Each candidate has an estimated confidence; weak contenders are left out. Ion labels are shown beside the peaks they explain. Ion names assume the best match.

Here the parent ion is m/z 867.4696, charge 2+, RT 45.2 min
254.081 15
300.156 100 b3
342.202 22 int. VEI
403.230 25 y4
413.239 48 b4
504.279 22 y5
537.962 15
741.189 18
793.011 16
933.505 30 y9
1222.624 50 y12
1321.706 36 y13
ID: AVEIVTSTSAAK[+72.0211]TGQAK 0.35

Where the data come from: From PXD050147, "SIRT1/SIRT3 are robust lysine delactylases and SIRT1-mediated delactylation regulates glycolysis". Source organism: Homo sapiens. Experimental condition: strain: HepG2; material: cells; health: hepatoblastoma; genotype: SIRT1 knockout; extract: lysine lactylation peptide enrichment (pan anti-Kla). Proteolysis was carried out with trypsin. Peptides were fragmented with HCD and the spectra were recorded on Q Exactive HF.